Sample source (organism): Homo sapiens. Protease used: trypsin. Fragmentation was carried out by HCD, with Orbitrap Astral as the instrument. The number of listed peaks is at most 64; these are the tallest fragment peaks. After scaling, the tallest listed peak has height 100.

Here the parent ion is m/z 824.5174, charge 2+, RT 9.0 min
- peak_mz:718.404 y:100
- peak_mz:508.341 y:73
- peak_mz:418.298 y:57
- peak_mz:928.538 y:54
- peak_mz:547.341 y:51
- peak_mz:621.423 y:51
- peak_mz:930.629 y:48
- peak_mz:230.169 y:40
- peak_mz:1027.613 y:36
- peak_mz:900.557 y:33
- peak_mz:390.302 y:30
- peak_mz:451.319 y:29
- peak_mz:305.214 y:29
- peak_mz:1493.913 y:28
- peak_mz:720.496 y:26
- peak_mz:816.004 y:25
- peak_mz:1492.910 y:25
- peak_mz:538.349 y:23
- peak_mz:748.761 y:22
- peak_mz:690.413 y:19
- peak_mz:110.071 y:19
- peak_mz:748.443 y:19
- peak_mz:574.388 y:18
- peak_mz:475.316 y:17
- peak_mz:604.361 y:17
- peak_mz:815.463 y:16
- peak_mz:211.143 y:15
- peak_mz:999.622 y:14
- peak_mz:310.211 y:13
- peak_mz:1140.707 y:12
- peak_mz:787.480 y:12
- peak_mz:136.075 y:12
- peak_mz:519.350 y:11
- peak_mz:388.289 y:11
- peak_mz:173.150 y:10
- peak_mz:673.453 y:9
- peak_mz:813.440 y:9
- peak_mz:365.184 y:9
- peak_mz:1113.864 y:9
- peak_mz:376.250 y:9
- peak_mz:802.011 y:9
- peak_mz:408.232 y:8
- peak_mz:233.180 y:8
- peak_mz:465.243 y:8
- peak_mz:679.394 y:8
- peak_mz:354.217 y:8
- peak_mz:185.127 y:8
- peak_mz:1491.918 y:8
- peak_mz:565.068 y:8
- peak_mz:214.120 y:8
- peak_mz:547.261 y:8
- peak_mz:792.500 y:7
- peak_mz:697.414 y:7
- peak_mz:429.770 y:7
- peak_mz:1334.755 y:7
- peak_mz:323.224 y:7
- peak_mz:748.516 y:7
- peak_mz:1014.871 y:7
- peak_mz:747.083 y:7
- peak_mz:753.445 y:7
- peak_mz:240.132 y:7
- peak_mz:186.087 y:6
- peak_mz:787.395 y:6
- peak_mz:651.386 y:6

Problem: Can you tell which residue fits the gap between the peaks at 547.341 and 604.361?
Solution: The gap amounts to 57.020; the matching residue is glycine (G) at residue mass 57.021.

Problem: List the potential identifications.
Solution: [+304.2071]-LEGNPIVLGK[+304.2071]
Estimated confidence: near certain

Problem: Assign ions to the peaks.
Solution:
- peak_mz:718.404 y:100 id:b4+
- peak_mz:508.341 y:73 id:y2+
- peak_mz:418.298 y:57 id:b1+
- peak_mz:928.538 y:54 id:b6+
- peak_mz:547.341 y:51 id:b2+
- peak_mz:621.423 y:51 id:y3+
- peak_mz:930.629 y:48 id:y6+
- peak_mz:230.169 y:40 id:unassigned
- peak_mz:1027.613 y:36 id:b7+
- peak_mz:900.557 y:33 id:unassigned
- peak_mz:390.302 y:30 id:a1+
- peak_mz:451.319 y:29 id:y1+
- peak_mz:305.214 y:29 id:whole tag
- peak_mz:1493.913 y:28 id:unassigned
- peak_mz:720.496 y:26 id:y4+
- peak_mz:816.004 y:25 id:parent-NH3++
- peak_mz:1492.910 y:25 id:unassigned
- peak_mz:538.349 y:23 id:unassigned
- peak_mz:748.761 y:22 id:unassigned
- peak_mz:690.413 y:19 id:a4+
- peak_mz:110.071 y:19 id:unassigned
- peak_mz:748.443 y:19 id:unassigned
- peak_mz:574.388 y:18 id:unassigned
- peak_mz:475.316 y:17 id:unassigned
- peak_mz:604.361 y:17 id:b3+
- peak_mz:815.463 y:16 id:b5+
- peak_mz:211.143 y:15 id:internal PI
- peak_mz:999.622 y:14 id:unassigned
- peak_mz:310.211 y:13 id:internal PIV
- peak_mz:1140.707 y:12 id:unassigned
- peak_mz:787.480 y:12 id:unassigned
- peak_mz:136.075 y:12 id:unassigned
- peak_mz:519.350 y:11 id:a2+
- peak_mz:388.289 y:11 id:unassigned
- peak_mz:173.150 y:10 id:unassigned
- peak_mz:673.453 y:9 id:unassigned
- peak_mz:813.440 y:9 id:unassigned
- peak_mz:365.184 y:9 id:unassigned
- peak_mz:1113.864 y:9 id:unassigned
- peak_mz:376.250 y:9 id:unassigned
- peak_mz:802.011 y:9 id:unassigned
- peak_mz:408.232 y:8 id:unassigned
- peak_mz:233.180 y:8 id:unassigned
- peak_mz:465.243 y:8 id:unassigned
- peak_mz:679.394 y:8 id:unassigned
- peak_mz:354.217 y:8 id:unassigned
- peak_mz:185.127 y:8 id:unassigned
- peak_mz:1491.918 y:8 id:unassigned
- peak_mz:565.068 y:8 id:unassigned
- peak_mz:214.120 y:8 id:unassigned
- peak_mz:547.261 y:8 id:unassigned
- peak_mz:792.500 y:7 id:unassigned
- peak_mz:697.414 y:7 id:unassigned
- peak_mz:429.770 y:7 id:unassigned
- peak_mz:1334.755 y:7 id:unassigned
- peak_mz:323.224 y:7 id:unassigned
- peak_mz:748.516 y:7 id:unassigned
- peak_mz:1014.871 y:7 id:unassigned
- peak_mz:747.083 y:7 id:unassigned
- peak_mz:753.445 y:7 id:unassigned
- peak_mz:240.132 y:7 id:unassigned
- peak_mz:186.087 y:6 id:unassigned
- peak_mz:787.395 y:6 id:unassigned
- peak_mz:651.386 y:6 id:unassigned